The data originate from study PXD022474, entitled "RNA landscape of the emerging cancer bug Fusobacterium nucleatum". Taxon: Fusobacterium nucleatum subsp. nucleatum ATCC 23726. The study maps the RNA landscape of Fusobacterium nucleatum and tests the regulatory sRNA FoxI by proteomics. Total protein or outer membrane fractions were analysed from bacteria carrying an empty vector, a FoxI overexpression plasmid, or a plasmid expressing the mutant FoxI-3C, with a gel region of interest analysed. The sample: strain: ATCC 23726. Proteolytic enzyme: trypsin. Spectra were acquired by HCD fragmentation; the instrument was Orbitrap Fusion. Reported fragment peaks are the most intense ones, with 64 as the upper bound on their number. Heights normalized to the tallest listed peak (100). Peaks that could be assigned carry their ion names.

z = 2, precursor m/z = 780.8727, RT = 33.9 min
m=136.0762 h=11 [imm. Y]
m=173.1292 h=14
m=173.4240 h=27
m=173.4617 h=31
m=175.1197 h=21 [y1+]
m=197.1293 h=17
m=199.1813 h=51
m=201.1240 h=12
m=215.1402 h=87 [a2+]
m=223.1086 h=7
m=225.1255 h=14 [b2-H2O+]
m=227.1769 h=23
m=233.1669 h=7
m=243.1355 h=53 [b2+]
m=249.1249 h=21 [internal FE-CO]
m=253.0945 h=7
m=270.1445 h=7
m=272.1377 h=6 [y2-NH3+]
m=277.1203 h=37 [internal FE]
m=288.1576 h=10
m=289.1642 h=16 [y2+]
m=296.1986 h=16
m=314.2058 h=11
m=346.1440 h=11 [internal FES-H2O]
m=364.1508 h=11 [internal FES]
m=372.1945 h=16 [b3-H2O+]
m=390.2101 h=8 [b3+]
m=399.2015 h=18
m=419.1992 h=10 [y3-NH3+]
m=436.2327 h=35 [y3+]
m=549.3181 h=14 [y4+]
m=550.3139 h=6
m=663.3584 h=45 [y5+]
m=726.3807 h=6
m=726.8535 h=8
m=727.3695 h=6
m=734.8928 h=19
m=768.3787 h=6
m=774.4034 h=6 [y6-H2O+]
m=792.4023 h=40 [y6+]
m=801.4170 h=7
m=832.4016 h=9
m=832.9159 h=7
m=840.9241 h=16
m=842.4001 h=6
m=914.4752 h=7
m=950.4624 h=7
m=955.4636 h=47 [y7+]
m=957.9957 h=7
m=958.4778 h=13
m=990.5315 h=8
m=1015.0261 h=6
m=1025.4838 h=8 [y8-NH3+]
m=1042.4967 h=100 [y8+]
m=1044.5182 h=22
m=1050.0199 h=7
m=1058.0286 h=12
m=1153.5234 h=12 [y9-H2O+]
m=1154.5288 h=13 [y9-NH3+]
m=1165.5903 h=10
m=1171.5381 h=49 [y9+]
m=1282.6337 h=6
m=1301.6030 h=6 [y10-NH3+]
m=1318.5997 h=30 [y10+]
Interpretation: ELFESYENIFNR
Conf.: almost certain
PTMs: none
Formula: C71H101N17O23
Precursor error: +3.3 ppm
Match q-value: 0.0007
Taxon: Fusobacterium nucleatum
Order taken from the database: E1-L2